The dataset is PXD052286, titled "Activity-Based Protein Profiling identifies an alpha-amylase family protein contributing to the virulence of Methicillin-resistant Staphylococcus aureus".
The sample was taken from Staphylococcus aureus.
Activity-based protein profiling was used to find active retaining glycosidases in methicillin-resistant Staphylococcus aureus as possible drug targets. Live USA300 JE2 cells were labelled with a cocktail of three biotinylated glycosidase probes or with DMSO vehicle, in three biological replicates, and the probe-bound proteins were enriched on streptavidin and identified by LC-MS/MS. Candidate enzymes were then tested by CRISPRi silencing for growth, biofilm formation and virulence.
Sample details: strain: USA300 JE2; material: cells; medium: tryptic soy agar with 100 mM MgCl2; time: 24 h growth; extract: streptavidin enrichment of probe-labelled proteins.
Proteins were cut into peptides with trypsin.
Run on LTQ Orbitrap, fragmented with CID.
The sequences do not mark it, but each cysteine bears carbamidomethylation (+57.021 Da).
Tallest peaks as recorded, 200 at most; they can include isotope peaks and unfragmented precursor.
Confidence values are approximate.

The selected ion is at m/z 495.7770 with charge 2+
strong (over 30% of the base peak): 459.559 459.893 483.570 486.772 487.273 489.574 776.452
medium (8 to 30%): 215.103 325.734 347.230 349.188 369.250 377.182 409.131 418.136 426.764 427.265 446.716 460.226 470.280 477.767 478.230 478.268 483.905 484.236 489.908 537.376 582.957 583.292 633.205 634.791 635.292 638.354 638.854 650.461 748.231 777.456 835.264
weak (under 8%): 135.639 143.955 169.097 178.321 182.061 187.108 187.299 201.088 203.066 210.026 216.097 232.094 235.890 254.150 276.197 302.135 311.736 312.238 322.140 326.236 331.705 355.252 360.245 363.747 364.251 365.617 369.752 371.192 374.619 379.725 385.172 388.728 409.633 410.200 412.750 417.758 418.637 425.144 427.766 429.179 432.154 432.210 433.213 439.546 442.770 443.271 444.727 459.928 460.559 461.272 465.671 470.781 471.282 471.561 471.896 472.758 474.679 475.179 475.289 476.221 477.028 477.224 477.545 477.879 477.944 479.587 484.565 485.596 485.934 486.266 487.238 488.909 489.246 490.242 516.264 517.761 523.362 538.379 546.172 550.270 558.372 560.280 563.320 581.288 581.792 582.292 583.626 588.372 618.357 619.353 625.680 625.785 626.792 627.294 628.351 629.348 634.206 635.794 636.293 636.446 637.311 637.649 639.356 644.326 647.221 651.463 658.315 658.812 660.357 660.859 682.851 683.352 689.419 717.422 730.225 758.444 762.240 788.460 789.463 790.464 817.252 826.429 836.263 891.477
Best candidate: VDSTLQSLK (prob. 99%)
Modified residues: none; Formula: C42H75N11O16; Error: +0.1 ppm; Bond coverage: 6 of 8; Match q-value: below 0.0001; Protein: Septation ring formation regulator EzrA (ezrA, P64002); Location: 254-262; Residues the ladder does not order: S7-K9
Identified fragments: [(187.11, "a(2)"), (215.10, "b(2)"), (302.14, "b(3)"), (347.23, "y(3)"), (379.73, "y(7)-H2O 2+"), (385.17, "b(4)-H2O"), (388.73, "y(7) 2+"), (475.29, "y(4)"), (486.77, "p-H2O 2+"), (487.27, "p-H2O 2+ isotope"), (516.26, "b(5)"), (588.37, "y(5)"), (627.29, "b(6)-NH3"), (644.33, "b(6)"), (689.42, "y(6)"), (758.44, "y(7)-H2O"), (776.45, "y(7)"), (777.46, "y(7) isotope"), (826.43, "b(8)-H2O"), (891.48, "y(8)")]